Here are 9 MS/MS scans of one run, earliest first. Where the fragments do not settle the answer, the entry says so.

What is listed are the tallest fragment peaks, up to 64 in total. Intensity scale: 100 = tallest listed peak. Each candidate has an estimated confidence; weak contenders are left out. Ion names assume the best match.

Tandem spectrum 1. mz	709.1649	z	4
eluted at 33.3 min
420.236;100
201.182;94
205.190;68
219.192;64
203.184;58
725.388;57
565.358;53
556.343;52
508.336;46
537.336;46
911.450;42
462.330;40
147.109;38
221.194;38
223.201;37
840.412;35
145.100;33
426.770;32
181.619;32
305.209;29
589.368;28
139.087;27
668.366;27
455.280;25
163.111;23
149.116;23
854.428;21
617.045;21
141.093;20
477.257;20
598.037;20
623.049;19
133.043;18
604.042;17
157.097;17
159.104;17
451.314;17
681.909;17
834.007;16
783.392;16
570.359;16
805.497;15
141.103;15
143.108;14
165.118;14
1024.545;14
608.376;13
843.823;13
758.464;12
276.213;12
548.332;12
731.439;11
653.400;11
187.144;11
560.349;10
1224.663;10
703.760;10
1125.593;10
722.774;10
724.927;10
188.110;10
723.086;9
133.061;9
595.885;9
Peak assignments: no assignments
Match: unassigned

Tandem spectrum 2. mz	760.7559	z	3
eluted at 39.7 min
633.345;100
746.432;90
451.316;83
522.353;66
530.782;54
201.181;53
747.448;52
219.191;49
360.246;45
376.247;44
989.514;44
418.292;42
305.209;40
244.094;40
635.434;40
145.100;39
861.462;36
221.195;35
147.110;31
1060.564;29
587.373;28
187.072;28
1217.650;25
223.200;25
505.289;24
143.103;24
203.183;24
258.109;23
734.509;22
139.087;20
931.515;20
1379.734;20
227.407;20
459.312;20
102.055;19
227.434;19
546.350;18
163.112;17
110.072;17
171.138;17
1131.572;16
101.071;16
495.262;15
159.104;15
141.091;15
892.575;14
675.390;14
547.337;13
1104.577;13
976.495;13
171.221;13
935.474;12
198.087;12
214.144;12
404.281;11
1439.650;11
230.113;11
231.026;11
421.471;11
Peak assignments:
y1 +K(+304.21)	451.316
y2 +A	522.353
y3 +L	635.434
y4 +V	734.509
y6 +SA	892.575
b1 +(+304.21)-A	376.247
b2 +E	505.289
b3 +Q	633.345
b4 +I	746.432
b5 +N(+0.98)	861.462
b6 +Q	989.514
b7 +A	1060.564
internal-ASA	230.113
internal-AGE	258.109
imm(Q)	101.071
imm(E)	102.055
whole tag	305.209
Match: (+304.21)-AEQIN(+0.98)QAAGEASAVLAK(+304.21)
Certainty: 0.99
Monoisotopic mass: 2279.2582 Da; Precursor error: -5.4 ppm; Intensity explained: 41%; From protein: Stomatin-like protein 2, mitochondrial (STOML2, A0A452G4H8); Taxon: Capra hircus

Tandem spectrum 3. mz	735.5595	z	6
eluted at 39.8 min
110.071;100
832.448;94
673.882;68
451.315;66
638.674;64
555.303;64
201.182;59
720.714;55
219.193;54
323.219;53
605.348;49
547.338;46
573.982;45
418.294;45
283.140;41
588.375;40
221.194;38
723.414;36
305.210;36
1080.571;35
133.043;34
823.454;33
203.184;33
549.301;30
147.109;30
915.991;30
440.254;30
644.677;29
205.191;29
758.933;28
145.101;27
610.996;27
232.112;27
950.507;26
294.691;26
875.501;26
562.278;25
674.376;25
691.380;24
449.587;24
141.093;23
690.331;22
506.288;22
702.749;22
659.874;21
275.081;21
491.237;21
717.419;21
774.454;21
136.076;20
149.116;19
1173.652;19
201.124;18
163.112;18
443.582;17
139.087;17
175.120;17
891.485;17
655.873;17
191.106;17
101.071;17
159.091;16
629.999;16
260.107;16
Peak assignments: no assignments
Match: unidentified

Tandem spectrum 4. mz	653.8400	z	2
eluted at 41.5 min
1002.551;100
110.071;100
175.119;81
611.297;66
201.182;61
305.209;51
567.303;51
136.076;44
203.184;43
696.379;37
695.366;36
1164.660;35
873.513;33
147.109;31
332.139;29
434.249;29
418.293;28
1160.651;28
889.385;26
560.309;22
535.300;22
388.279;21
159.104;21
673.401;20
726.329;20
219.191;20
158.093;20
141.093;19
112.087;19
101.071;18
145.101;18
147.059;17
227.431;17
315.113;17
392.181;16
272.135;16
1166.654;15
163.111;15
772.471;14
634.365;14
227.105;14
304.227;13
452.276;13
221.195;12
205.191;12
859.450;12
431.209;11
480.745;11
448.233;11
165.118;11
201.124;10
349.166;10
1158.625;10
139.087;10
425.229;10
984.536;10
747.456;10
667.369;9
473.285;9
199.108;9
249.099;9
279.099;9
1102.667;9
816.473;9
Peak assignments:
y1 +R	175.119
y2 +C(+71.04)	349.166
y3 +V	448.233
y4 +Y	611.297
y5 +D	726.329
y6 +Y	889.385
b1 +(+304.21)-L	418.293
b3 +YD	696.379
b4 +Y	859.450
y1-NH3	158.093
y2-NH3	332.139
y3-NH3	431.209
imm(R-NH3)	112.087
imm(Y)	136.076
Match: (+304.21)-LYDYVC(+71.04)R
Certainty: 0.90
Monoisotopic mass: 1305.6694 Da; Precursor error: -3.0 ppm; Intensity explained: 27%

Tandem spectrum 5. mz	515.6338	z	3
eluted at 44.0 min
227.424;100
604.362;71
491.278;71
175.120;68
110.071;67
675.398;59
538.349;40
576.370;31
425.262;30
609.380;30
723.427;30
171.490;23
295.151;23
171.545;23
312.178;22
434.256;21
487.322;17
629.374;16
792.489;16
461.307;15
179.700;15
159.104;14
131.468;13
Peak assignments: no assignments
Match: unidentified

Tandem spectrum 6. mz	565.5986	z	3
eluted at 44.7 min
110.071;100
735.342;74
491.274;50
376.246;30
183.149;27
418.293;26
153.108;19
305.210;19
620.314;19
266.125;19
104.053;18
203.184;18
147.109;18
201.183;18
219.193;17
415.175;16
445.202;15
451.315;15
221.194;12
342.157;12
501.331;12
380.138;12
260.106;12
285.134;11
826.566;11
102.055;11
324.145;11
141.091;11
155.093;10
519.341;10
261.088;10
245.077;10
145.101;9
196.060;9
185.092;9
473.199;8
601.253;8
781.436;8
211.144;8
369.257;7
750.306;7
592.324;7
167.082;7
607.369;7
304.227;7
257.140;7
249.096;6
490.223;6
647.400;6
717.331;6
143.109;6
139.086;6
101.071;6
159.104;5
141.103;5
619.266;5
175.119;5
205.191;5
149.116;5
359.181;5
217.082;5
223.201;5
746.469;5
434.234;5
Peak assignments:
y3 +HQM	415.175
y5 +GF	619.266
y6 +M	750.306
b1 +(+304.21)-A	376.246
b2 +D	491.274
b3 +E	620.314
b4 +D	735.342
y2-H2O	260.106
y2-NH3	261.088
b4-H2O	717.331
a3	592.324
internal-GFH	342.157
imm(Q)	101.071
imm(E)	102.055
imm(M)	104.053
imm(H)	110.071
whole tag	305.210
Match: (+304.21)-ADEDPIMGFHQM
Certainty: 0.99
Monoisotopic mass: 1693.7747 Da; Precursor error: -0.4 ppm; Intensity explained: 46%; From protein: Nuclear transport factor 2 (NUTF2, A0A452G0Y9); Taxon: Capra hircus

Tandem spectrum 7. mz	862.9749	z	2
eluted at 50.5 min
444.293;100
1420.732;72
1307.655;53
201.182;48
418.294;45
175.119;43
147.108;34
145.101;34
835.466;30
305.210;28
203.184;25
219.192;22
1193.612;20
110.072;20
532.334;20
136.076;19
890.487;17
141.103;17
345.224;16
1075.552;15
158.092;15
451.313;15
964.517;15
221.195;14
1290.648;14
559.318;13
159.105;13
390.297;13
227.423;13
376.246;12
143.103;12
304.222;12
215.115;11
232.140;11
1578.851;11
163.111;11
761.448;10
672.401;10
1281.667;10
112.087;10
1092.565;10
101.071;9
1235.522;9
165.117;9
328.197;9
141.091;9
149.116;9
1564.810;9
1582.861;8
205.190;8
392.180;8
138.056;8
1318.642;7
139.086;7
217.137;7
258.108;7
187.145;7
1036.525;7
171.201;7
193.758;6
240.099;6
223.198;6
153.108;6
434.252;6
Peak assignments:
y1 +R	175.119
y2 +G	232.140
y3 +L	345.224
y4 +V	444.293
y5 +D	559.318
y6 +L	672.401
y7 +Y	835.466
y8 +E	964.517
y9 +Q	1092.565
y10 +T	1193.612
y11 +N	1307.655
b1 +(+304.21)-I	418.294
b2 +N	532.334
b4 +TQ	761.448
b5 +E	890.487
b8 +YLD	1281.667
y1-NH3	158.092
y2-NH3	215.115
y3-NH3	328.197
y9-NH3	1075.552
b6-NH3	1036.525
a1	390.297
internal-QE-H2O	240.099
internal-QE	258.108
internal-YLD	392.180
imm(Q)	101.071
imm(R-NH3)	112.087
imm(Y)	136.076
whole tag	305.210
Match: (+304.21)-INTQEYLDVLGR
Certainty: 0.99
Monoisotopic mass: 1723.9412 Da; Precursor error: -3.4 ppm; Intensity explained: 52%

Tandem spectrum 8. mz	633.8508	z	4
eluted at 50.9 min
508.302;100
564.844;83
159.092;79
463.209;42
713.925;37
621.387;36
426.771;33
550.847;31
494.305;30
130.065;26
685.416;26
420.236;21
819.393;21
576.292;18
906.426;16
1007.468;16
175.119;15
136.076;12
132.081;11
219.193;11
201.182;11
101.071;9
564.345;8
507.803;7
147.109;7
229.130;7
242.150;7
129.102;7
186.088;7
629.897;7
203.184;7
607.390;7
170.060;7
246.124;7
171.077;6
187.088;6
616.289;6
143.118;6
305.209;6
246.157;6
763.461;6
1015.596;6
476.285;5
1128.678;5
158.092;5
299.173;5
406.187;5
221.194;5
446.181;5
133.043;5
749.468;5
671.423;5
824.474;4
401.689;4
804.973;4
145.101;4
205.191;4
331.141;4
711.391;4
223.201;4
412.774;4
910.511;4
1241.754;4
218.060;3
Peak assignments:
y1 +R	175.119
y2 +A	246.157
y3 +C(+57.02)	406.187
y4 +G	463.209
y5 +L	576.292
y7 +WG	819.393
y8 +S	906.426
y9 +T	1007.468
b1 +(+304.21)-D	420.236
b2²⁺ +K(+304.21)	426.771
b3 +Y	1015.596
b3²⁺	508.302
b4 +I	1128.678
b4²⁺	564.844
b5 +L	1241.754
b5²⁺	621.387
b6²⁺ +Q	685.416
b7²⁺ +G	713.925
b8²⁺ +V	763.461
y1-NH3	158.092
y2-NH3	229.130
y4-NH3	446.181
y6-NH3	616.289
y7-NH3²⁺	401.689
b9-H2O²⁺	804.973
internal-QG	186.088
internal-GC(+57.02)	218.060
internal-LQ	242.150
internal-SWG	331.141
imm(Q)	101.071
imm(C(cam))	133.043
imm(Y)	136.076
imm(W)	159.092
whole tag	305.209
Match: (+304.21)-DK(+304.21)YILQGVTSWGLGC(+57.02)AR
Certainty: 0.99
Monoisotopic mass: 2531.3780 Da; Precursor error: -1.5 ppm; Intensity explained: 72%; From protein: Plasminogen (PLG, A0A452E7A0); Taxon: Capra hircus

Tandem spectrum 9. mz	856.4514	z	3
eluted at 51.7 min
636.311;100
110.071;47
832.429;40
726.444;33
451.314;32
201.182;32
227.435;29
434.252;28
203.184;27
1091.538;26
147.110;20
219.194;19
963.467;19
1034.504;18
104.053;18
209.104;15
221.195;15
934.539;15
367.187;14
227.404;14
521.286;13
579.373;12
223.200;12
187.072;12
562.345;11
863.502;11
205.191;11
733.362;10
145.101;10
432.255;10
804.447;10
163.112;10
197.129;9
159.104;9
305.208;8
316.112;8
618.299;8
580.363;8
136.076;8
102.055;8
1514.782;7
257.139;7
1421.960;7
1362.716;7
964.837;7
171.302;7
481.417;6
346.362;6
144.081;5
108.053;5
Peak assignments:
y1 +K(+304.21)	451.314
y2 +Q	579.373
y3 +F	726.444
y4 +H	863.502
y4²⁺	432.255
y5 +A	934.539
y9	1362.716
b1 +(+304.21)-E	434.252
b2 +S	521.286
b3 +D	636.311
b4 +P	733.362
b5 +V	832.429
b6 +M	963.467
b7 +A	1034.504
b8 +G	1091.538
y2-NH3	562.345
b3-H2O	618.299
internal-GE	187.072
internal-PV	197.129
internal-AH	209.104
internal-GEE	316.112
imm(E)	102.055
imm(M)	104.053
imm(H)	110.071
whole tag	305.208
Match: (+304.21)-ESDPVMAGIGEEIAHFQK(+304.21) with an M+1 precursor
Certainty: 0.99
Monoisotopic mass: 2565.3358 Da; Intensity explained: 63%

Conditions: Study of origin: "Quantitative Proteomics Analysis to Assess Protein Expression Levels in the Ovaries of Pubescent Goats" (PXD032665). The specimen is from Capra hircus. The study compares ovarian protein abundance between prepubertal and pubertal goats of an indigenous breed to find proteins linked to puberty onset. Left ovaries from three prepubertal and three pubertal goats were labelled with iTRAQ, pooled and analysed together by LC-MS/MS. Recorded for this sample: strain: Anhui white goat; material: ovary; itraq mix: prepubertal and pubertal ovaries. enzyme=trypsin. MS instrument: Q Exactive HF.